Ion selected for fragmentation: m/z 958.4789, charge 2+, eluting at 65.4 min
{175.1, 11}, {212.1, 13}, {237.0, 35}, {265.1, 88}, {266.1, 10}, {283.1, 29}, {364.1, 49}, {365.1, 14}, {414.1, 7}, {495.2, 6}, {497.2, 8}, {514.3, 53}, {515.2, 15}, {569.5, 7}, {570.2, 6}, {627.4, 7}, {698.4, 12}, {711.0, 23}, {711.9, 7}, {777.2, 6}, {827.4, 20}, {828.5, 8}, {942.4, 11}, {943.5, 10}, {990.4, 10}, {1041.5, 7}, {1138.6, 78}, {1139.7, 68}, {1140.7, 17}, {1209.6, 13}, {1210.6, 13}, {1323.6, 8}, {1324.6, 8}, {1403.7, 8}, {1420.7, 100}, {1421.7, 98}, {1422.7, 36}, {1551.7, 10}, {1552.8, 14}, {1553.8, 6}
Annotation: y1 at 175.1, y4 at 514.3, y5 at 627.4, y6 at 698.4, y7 at 827.4, y8 at 942.4, y9 at 1041.5, y10 at 1138.6, y10^2 at 570.2, y11 at 1209.6, y13 at 1421.7, y14 at 1552.8, y14^2 at 777.2, b2 at 265.1, b3 at 364.1, b4 at 495.2, y4-NH3 at 497.2, y13-H2O at 1403.7, a2 at 237.0, b3 isotope at 365.1, y4 isotope at 515.2, y7 isotope at 828.5, y10 isotope at 1139.7, y13 isotope at 1422.7, y14 isotope at 1553.8
Proposed sequence: TYVMPN(deam)APVDEAIPLER
Probability: 0.65
Next best: TYVMPNAPVDEAIPLER with an M+1 precursor (confidence 0.25)
Deamidation and a 13C precursor both add about 1 Da.
Protein match: Endonuclease G, mitochondrial (ENDOG, Q14249); Taxon: Homo sapiens

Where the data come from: Material from Homo sapiens was analysed. Recorded for this sample: material: skeletal muscle biopsy; clinical group: healthy (no neuromuscular disorder); extract: whole tissue protein lysate, tryptic digest. Digested with trypsin. The instrument in this experiment was Orbitrap Fusion Lumos; ions were fragmented by HCD. Fragment masses are of low resolution, good to about 0.5 m/z.